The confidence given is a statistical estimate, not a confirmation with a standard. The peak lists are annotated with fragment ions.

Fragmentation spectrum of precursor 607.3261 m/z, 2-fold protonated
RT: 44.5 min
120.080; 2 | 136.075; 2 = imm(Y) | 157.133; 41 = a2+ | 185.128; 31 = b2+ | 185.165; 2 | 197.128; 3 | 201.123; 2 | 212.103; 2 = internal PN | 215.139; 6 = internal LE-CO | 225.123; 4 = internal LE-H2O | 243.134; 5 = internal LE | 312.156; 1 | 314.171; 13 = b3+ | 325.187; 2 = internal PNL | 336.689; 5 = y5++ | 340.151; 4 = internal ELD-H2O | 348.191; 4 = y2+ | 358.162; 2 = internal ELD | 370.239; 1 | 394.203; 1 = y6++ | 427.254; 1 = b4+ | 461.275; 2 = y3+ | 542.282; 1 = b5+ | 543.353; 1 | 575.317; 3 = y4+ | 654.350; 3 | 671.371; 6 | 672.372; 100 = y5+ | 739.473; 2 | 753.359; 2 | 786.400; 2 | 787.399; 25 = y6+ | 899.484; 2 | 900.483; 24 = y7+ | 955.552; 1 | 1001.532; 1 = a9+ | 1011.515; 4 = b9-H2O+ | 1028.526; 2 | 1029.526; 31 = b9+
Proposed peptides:
- ALELDPNLYR(+10.01) [near certain]
Modified residues: a heavy SILAC label on R10; Calculated mass: 1212.6378 Da; Precursor mass error: -0.1 ppm; Backbone bonds with an ion: 8 of 9; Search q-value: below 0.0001

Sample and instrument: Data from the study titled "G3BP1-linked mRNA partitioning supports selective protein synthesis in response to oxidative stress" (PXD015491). The sample derives from Homo sapiens. Sample details: strain: PC-3; material: cells; extract: streptavidin pull-down of APEX-biotinylated proteins; silac mix: light empty-vector APEX control and heavy APEX-G3BP1. Digestion: trypsin. Instrument and fragmentation method: Orbitrap Fusion Lumos, HCD.